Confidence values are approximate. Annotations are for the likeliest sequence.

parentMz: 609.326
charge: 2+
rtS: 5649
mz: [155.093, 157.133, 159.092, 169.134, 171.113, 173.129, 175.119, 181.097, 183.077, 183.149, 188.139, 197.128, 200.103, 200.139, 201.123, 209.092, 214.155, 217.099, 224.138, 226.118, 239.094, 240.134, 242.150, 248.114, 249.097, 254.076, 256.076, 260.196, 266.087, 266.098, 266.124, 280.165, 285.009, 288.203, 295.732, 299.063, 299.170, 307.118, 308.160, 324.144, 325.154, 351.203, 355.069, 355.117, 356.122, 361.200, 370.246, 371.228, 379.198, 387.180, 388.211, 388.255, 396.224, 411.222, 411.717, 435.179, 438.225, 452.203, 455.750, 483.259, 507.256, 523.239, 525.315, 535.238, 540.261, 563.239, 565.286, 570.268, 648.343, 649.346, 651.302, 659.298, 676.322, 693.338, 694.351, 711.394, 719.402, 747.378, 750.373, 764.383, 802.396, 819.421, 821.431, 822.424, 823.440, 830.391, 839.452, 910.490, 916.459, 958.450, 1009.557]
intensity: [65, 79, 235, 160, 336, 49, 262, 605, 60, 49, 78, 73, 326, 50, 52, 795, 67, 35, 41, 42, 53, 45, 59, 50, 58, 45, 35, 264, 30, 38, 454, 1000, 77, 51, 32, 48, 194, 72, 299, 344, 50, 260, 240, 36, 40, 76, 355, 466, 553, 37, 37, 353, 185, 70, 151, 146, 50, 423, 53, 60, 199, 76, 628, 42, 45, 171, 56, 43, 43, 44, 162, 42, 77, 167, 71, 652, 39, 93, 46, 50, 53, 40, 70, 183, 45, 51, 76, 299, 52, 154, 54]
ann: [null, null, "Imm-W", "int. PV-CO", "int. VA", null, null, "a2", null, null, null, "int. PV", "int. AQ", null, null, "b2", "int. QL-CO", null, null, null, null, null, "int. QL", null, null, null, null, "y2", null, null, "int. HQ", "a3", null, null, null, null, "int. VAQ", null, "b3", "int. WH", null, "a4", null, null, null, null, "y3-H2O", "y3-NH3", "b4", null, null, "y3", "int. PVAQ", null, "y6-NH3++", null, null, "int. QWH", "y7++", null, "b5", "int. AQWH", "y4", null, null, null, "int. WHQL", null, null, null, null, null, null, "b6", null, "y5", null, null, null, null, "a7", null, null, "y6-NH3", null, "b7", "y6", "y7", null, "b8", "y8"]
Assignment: [-17.0265]-QPVAQWHQLK
Certainty: 0.99
Mods: cyclisation to pyroglutamate on the N-terminus
Monoisotopic mass: 1216.6353 Da
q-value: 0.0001
Protein match: Synaptotagmin-7 (Syt7, Q9R0N7)
Position in protein: 393-402
Protein's organism: Mus musculus
Measured neutral mass: 1216.637 Da

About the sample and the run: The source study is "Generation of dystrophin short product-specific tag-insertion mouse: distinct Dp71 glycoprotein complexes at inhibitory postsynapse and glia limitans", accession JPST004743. Source organism: Mus musculus. The peptides result from digestion with trypsin. Acquisition: HCD on Q Exactive.